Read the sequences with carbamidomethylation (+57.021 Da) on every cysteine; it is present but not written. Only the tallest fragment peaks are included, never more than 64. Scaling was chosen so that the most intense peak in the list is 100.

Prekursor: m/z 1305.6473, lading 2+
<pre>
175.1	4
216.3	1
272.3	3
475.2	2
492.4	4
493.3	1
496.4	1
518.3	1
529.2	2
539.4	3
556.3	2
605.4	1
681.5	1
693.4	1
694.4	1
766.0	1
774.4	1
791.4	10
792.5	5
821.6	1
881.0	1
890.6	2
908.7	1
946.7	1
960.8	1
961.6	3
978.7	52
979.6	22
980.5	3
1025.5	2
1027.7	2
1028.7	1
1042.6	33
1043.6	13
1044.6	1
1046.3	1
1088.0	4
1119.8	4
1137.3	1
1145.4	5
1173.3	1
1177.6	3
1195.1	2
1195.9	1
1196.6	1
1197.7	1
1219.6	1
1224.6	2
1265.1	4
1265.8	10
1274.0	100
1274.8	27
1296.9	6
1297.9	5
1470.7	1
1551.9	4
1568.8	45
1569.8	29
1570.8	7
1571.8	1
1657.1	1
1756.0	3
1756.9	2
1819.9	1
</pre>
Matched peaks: 1568.8 [b13], 1042.6 [y8], 1569.8 [b13 13C], 1043.6 [y8 13C], 791.4 [b6], 1296.9 [parent-H2O^2+], 1551.9 [b13-NH3], 1119.8 [y18^2+], 175.1 [y1], 539.4 [y4-NH3], 556.3 [y4], 529.2 [b4], 890.6 [b7]
Assignment: KEDRFDVHQLANDPYLLPHM[Oxidation]R (high)
Theoretical neutral mass: 2609.2809 Da
Precursor error: -0.3 ppm
Explained intensity: 34%
Taxon: Homo sapiens
Order not fixed by the main ion series: K1-D3, F5-D6, H8-D13, P14-L17, P18-M20

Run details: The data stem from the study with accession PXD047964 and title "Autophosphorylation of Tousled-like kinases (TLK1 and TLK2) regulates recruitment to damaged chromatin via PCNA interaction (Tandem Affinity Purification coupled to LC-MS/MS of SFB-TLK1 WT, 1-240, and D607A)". Source organism: Homo sapiens. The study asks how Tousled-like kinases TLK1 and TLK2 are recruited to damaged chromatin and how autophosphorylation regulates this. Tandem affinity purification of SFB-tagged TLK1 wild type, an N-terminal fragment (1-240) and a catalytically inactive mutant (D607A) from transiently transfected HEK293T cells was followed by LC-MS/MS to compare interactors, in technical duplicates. Sample details: strain: HEK293T; material: cells; treatment: tandem affinity purification with SFB-TLK1 bait; extract: streptavidin and S-protein affinity purified complexes. Protein digestion was performed with trypsin. Source instrument: Orbitrap Fusion Lumos. Expect fragment mass errors of up to 0.5 m/z.